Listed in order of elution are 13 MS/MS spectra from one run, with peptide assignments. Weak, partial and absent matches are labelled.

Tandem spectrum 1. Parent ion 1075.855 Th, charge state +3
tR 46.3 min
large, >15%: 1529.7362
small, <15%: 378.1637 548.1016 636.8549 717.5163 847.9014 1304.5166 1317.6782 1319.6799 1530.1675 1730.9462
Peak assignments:
1529.7362: y13
847.9014: b15^2+
Best match: KINAHNNGNHTFKM[Oxidation]ALNQFSDMSFAEIK picked at isotope +2
Confidence: speculative
Competing matches: KINAHNNGNHTFKMALNQFSDM[Oxidation]SFAEIK picked at isotope +2, speculative

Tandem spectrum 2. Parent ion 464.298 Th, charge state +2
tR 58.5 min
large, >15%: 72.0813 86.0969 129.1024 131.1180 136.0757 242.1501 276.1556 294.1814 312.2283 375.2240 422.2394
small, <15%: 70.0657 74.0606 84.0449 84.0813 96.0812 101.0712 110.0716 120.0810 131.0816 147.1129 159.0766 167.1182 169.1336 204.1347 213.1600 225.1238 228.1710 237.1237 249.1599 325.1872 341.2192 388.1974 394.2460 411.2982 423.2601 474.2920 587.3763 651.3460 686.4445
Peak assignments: none
Best match: unidentified

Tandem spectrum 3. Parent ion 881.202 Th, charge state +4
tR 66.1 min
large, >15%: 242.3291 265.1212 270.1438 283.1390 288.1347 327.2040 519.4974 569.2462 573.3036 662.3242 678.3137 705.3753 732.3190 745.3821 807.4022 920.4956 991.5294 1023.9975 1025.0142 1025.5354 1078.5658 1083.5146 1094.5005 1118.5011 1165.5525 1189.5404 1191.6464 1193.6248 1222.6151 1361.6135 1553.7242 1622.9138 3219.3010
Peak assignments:
807.4022: y7
920.4956: y8 +L
991.5294: y9 +A
1078.5658: y10 +S
1191.6464: y11 +L
1023.9975: b20^2+
283.1390: internal PNA
Best match: GHGKKVADALTNAVAHVDDM[Oxidation]PNALSALSDLHAHK picked at isotope +2
Confidence: tentative
Competing matches: GHGKKVADALTN[Deamidated]AVAHVDDM[Oxidation]PNALSALSDLHAHK picked at isotope +1, speculative

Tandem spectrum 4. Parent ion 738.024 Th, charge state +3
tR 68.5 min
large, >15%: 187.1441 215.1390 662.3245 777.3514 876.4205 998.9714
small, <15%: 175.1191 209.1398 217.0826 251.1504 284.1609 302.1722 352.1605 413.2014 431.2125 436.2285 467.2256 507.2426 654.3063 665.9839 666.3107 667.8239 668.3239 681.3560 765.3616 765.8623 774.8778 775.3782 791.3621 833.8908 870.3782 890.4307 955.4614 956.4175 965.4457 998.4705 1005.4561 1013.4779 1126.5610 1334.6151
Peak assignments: none
Best match: unidentified

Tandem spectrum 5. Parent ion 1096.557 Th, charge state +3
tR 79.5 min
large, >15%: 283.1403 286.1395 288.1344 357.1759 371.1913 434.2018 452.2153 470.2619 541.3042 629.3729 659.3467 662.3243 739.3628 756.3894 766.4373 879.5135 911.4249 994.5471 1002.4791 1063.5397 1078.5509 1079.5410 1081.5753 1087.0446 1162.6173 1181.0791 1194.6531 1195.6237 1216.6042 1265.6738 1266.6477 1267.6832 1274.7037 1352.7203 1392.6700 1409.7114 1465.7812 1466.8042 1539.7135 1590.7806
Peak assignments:
1266.6477: y23^2+
1409.7114: y26^2+ +TNA
286.1395: b3 +VAD
357.1759: b4 +A
470.2619: b5 +L
756.3894: b8 +TNA
1063.5397: b11 +VAH
1162.6173: b12 +V
1392.6700: b14 +DD
1194.6531: y10-NH3
1265.6738: y11-NH3
1352.7203: y12-NH3
1465.7812: y13-NH3
739.3628: b8-NH3
1087.0446: b22-NH3^2+
283.1403: internal PNA
371.1913: internal ADAL
Best match: VADALTNAVAHVDDMPNALSALSDLHAHKLR plus a sodium ion in place of a proton (+21.982 Da), site not determined
Confidence: tentative
Competing matches: none found

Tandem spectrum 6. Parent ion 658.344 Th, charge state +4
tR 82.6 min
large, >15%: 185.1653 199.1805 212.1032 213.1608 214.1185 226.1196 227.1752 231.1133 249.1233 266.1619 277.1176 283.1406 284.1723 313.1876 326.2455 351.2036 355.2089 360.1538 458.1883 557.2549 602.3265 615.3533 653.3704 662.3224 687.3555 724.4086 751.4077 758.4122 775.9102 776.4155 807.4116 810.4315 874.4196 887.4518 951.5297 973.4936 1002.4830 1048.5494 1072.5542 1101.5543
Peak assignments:
284.1723: y2 +HK
355.2089: y3 +A
653.3704: y6 +NAL
724.4086: y7 +A
951.5297: y10 +AGV
277.1176: b2 +EF
266.1619: y2-H2O
360.1538: b3-H2O
249.1233: a2
Best match: EFTPQM[Oxidation]QAAYQK[Acetyl]VVAGVANALAHK
Confidence: speculative
Competing matches: [Acetyl]-EFTPQM[Oxidation]QAAYQKVVAGVANALAHK, speculative

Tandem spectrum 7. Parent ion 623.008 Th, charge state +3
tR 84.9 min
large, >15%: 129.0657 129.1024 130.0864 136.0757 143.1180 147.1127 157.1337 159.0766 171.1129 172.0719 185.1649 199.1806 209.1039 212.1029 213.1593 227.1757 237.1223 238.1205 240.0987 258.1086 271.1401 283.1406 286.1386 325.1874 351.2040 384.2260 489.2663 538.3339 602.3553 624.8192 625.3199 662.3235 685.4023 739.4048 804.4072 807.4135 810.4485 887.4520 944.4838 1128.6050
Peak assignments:
147.1127: y1 +K
602.3553: y5
739.4048: y6 +H
887.4520: b8
1128.6050: b10 +IQ
804.4072: b14^2+
129.1024: y1-H2O
130.0864: y1-NH3
810.4485: y14-H2O^2+
212.1029: b2-H2O
624.8192: b11-NH3^2+
625.3199: b11-NH3^2+ M+1
Best match: [Carbamyl]-VSKAVEVMIQHVENLK
Confidence: speculative
Competing matches: none found

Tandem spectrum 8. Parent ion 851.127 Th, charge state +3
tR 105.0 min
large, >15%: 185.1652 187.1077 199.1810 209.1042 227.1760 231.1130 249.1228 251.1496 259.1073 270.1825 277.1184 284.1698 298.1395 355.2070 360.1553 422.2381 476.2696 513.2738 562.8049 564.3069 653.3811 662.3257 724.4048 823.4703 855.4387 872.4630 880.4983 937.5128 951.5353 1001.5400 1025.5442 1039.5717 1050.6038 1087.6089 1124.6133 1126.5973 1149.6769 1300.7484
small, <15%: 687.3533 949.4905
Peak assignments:
284.1698: y2 +HK
355.2070: y3 +A
653.3811: y6 +NAL
724.4048: y7 +A
823.4703: y8 +V
880.4983: y9 +G
951.5353: y10 +A
476.2696: y10^2+
1050.6038: y11 +V
1149.6769: y12 +V
1087.6089: y21^2+
277.1184: b2 +EF
259.1073: b2-H2O
360.1553: b3-H2O
249.1228: a2
209.1042: internal AH
270.1825: internal K[Acetyl]V
422.2381: internal PPVQ
Best match: EFTPPVQAAYQK[Acetyl]VVAGVANALAHK
Confidence: speculative
Competing matches: none found

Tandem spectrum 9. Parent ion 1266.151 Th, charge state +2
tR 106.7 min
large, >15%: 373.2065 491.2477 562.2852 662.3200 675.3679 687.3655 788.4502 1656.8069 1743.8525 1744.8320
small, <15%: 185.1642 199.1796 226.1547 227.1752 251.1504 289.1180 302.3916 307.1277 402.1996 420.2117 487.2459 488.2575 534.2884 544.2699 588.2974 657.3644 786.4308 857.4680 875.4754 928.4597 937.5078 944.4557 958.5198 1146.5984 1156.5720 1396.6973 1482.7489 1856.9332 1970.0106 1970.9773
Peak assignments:
373.2065: y3 +PKE
487.2459: y4 +N
588.2974: y5 +T
687.3655: y6 +V
786.4308: y7 +V
857.4680: y8 +A
958.5198: y9 +T
1146.5984: y11 +ST
1396.6973: y13 +SY
1656.8069: y15 +PY
1743.8525: y16 +S
1856.9332: y17 +L
1970.0106: y18 +L
307.1277: b2 +[Acetyl]-YT
420.2117: b3 +I
491.2477: b4 +A
562.2852: b5 +A
675.3679: b6 +L
788.4502: b7 +L
875.4754: b8 +S
289.1180: b2-H2O
402.1996: b3-H2O
544.2699: b5-H2O
657.3644: b6-H2O
534.2884: a5
199.1796: internal LL-CO
226.1547: internal PK
227.1752: internal LL
Best match: [Acetyl]-YTIAALLSPYSYSTTAVVTNPKE
Confidence: good
Competing matches: none found
Modified residues: acetylation on the N-terminus
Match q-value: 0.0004
Protein: Transthyretin (TTR, P02766)
Position in protein: 125-147
Order not fixed by the main ion series: Y1-T2, P9-Y10, S11-Y12, S13-T14, P21-E23

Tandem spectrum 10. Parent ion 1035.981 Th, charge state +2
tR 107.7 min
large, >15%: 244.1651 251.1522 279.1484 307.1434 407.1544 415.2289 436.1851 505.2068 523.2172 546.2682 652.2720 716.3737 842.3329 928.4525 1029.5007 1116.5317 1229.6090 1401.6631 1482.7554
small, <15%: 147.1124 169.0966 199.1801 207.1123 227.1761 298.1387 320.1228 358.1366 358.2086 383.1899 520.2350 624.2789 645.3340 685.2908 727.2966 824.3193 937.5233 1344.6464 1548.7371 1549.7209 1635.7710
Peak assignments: none
Best match: unknown

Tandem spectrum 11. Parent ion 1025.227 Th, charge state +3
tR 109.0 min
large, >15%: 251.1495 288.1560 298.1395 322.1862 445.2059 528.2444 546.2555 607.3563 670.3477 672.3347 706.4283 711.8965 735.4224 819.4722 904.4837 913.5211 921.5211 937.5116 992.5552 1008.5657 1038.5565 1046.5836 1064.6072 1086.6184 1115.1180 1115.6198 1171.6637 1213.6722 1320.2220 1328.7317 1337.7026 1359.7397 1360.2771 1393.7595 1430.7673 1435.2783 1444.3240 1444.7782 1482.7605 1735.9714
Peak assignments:
288.1560: y3 +TPA
672.3347: b6
913.5211: b8 +KL
1735.9714: b15
1046.5836: b19^2+
1115.1180: b20^2+ +H
1171.6637: b21^2+ +L
1320.2220: b24^2+ +PAE
1393.7595: b25^2+ +F
546.2555: y5-H2O
1435.2783: b26-H2O^2+
298.1395: internal PAE
322.1862: internal AHL
445.2059: internal PAEF
1115.6198: b20^2+ M+1
Best match: VDPVNFKLLSHC[Carbamidomethyl]LLVTLAAHLPAEFTPA
Confidence: good
Competing matches: none found
Modified residues: carbamidomethylation on C12
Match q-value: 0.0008
Protein: Hemoglobin subunit alpha (HBA1, P69905)
Position in protein: 94-121
Peptide ends: one end was not made by the enzyme
Order not fixed by the main ion series: V1-F6, K7-L8, L9-V15, T16-A19, P22-E24, T26-A28

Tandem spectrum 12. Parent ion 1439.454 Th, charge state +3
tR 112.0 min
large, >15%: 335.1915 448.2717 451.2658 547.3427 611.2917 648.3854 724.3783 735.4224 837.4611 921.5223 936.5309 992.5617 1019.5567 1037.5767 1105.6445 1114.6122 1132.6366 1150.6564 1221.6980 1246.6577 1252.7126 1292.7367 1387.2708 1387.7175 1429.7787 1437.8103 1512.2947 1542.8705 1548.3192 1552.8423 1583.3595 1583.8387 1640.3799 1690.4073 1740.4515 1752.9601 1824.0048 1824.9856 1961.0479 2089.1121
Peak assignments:
335.1915: y3 +TSK
448.2717: y4 +L
547.3427: y5 +V
648.3854: y6 +T
735.4224: y7 +S
921.5223: y9 +SV
992.5617: y10 +A
1105.6445: y11 +L
1252.7126: y12 +F
1824.9856: y17
1387.7175: y26^2+
1548.3192: y29^2+ +AHL
1583.8387: y30^2+ +A
1640.3799: y31^2+ +L
1740.4515: y33^2+ +VT
451.2658: b4
611.2917: b5 +C[Carbamidomethyl]
724.3783: b6 +L
837.4611: b7 +L
936.5309: b8 +V
1037.5767: b9 +T
1150.6564: b10 +L
1221.6980: b11 +A
1292.7367: b12 +A
1429.7787: b13 +H
1542.8705: b14 +L
1019.5567: b9-H2O
Best match: LLSHC[Carbamidomethyl]LLVTLAAHLPAEFTPAVHASLDK[Carboxymethyl]FLASVSTVLTSK
Confidence: fair
Competing matches: none found

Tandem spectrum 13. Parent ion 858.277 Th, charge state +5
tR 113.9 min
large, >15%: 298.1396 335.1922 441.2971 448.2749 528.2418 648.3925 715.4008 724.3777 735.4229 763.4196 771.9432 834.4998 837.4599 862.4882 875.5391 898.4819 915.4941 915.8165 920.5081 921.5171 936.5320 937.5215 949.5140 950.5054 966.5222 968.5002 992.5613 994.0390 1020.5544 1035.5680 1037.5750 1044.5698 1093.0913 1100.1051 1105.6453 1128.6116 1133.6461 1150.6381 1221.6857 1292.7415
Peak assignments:
335.1922: y3 +TSK
448.2749: y4 +L
648.3925: y6 +TV
735.4229: y7 +S
834.4998: y8 +V
915.8165: y26^3+
1292.7415: b12
715.4008: b13^2+ +H
771.9432: b14^2+ +L
921.5171: b17^2+ +PSD
Best match: LLSH[Carbamidomethyl]SLLVTLASHLPSDFTPAVHASLDKFLANVSTVLTSK
Confidence: speculative
Competing matches: LLSHSLLVTLASH[Carbamidomethyl]LPSDFTPAVHASLDKFLANVSTVLTSK, speculative; [Carbamidomethyl]-LLSHSLLVTLASHLPSDFTPAVHASLDKFLANVSTVLTSK, speculative

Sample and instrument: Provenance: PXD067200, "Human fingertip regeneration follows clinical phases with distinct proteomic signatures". Species: Homo sapiens. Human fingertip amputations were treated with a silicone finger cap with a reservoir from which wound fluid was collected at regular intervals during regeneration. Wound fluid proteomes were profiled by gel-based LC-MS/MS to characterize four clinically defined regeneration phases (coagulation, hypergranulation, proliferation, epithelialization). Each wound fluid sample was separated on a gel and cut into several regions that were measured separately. The digestion used trypsin. Data acquired on Q Exactive HF.